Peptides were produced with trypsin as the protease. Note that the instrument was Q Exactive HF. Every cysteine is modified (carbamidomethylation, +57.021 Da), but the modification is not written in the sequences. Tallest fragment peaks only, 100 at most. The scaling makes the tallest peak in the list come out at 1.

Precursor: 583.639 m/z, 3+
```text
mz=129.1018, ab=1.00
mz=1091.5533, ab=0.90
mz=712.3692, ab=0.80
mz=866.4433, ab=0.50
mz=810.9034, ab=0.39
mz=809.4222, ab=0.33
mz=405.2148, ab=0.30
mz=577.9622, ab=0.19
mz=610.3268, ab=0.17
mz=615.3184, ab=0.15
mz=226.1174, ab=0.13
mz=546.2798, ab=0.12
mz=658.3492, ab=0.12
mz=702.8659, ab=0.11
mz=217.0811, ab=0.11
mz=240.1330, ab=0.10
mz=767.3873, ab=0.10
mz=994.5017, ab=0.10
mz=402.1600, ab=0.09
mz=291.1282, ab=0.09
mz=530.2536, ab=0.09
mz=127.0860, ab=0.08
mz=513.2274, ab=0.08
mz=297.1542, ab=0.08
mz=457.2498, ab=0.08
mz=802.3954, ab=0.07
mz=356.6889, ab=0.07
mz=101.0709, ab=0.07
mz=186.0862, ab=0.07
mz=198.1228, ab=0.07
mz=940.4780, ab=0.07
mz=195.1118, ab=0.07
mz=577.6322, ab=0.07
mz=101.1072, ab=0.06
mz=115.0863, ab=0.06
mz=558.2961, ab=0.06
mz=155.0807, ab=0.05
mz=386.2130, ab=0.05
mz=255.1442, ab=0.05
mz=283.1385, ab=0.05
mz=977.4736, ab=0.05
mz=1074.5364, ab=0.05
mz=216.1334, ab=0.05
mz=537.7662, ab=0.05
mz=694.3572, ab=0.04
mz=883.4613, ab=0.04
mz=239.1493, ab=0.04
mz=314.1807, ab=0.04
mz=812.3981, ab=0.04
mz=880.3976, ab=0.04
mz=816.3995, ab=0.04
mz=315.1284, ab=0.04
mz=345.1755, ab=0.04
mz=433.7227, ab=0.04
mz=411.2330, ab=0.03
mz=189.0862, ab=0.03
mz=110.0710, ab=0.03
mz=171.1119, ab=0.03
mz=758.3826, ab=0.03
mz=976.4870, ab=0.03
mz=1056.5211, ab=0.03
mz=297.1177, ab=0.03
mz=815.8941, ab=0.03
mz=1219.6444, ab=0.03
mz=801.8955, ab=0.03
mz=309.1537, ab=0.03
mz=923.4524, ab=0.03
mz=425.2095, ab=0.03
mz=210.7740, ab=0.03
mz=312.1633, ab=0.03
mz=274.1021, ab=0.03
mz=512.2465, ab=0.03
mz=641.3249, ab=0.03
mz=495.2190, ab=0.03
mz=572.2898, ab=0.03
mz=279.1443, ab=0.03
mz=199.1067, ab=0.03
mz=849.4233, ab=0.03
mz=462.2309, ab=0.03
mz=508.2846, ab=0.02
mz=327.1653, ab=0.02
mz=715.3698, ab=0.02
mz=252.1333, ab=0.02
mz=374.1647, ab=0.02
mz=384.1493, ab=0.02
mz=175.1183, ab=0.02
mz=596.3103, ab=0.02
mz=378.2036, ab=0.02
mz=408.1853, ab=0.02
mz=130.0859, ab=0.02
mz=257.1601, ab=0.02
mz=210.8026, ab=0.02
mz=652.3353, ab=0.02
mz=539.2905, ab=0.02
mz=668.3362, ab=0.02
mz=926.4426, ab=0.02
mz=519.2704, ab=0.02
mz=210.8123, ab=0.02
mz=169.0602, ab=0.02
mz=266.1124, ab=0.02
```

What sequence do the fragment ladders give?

Precursor neutral mass is 1747.895 Da (m/z 583.639, charge state 3+).

From a start of water plus a proton (19.018), the y ions read from the C-terminal end:
y1 175.1183: +156.1005 = R
y? 386.2130: +211.0947 = a gap that may be N + P (this step gives no order)
y? 457.2498: +71.0368 = A
y? 558.2961: +101.0463 = T
y? 615.3184: +57.0223 = G
y? 712.3692: +97.0508 = P
y? 809.4222: +97.0530 = P
y? 866.4433: +57.0211 = G
y? 994.5017: +128.0584 = Q
y? 1091.5533: +97.0516 = P
y? 1219.6444: +128.0911 = K
From the last y ion up to MH+: 529.26 = a gap, left open

b series read N-terminus first; origin at a proton (1.007):
b2 216.1334: +215.1261 = a gap that may be K + S (this step gives no order)
b3 345.1755: +129.0421 = E
b5 530.2536: +185.0781 = a gap that may be A + N, or G + Q (this step gives no order)
b6 658.3492: +128.0956 = K
b8 883.4613: +225.1121 = a gap that may be P + Q (this step gives no order)
b9 940.4780: +57.0167 = G

These steps get as far as <gap 215.1261>E<gap 185.0781>KPQGPPGTA<gap 211.0947>R, leaving the gaps open.

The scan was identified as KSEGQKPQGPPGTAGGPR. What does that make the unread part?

KS weighs 215.127, for the gap of 215.1261.
GQ weighs 185.080, for the gap of 185.0781.
GGP weighs 211.096, for the gap of 211.0947.
Whole peptide: calculated 1747.897 Da, measured 1747.895.

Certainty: firm, 99%
Fragment matches: 101.0709 = imm. Q, 101.1072 = a1, 127.0860 = internal GP-CO, 155.0807 = internal GP, 175.1183 = y1, 186.0862 = internal GQ, 189.0862 = internal SE-CO, 195.1118 = internal PP, 198.1228 = b2-H2O, 199.1067 = b2-NH3, 216.1334 = b2, 217.0811 = internal SE, 226.1174 = internal PQ, 252.1333 = internal GPP, 255.1442 = y2-NH3, 257.1601 = internal QK, 274.1021 = internal SEG, 283.1385 = internal PQG, 297.1177 = internal EGQ-H2O, 309.1537 = internal GPPG, 312.1633 = y3-NH3, 314.1807 = internal GQK, 315.1284 = internal EGQ, 327.1653 = b3-H2O, 345.1755 = b3, 356.6889 = y8 2+, 378.2036 = b7 2+, 386.2130 = y4, 402.1600 = internal SEGQ, 405.2148 = y9 2+, 411.2330 = internal GQKP, 425.2095 = y10-NH3 2+, 433.7227 = y10 2+, 457.2498 = y5, 462.2309 = b9-NH3 2+, 512.2465 = b5-H2O, 513.2274 = b5-NH3, 519.2704 = b10 2+, 530.2536 = b5, 537.7662 = y12-NH3 2+, 546.2798 = y12 2+, 558.2961 = y6, 577.6322 = p-H2O 3+, 577.9622 = p-NH3 3+, 596.3103 = b12 2+, 610.3268 = y13 2+, 615.3184 = y7, 641.3249 = b6-NH3, 658.3492 = b6, 694.3572 = y8-H2O, 702.8659 = y15 2+, 712.3692 = y8, 758.3826 = y16-H2O 2+, 767.3873 = y16 2+, 801.8955 = y17-H2O 2+, 802.3954 = y17-NH3 2+, 809.4222 = y9, 810.9034 = y17 2+, 849.4233 = y10-NH3, 866.4433 = y10, 883.4613 = b8, 923.4524 = b9-NH3, 940.4780 = b9, 976.4870 = y11-H2O, 977.4736 = y11-NH3, 994.5017 = y11, 1074.5364 = y12-NH3, 1091.5533 = y12, 1219.6444 = y13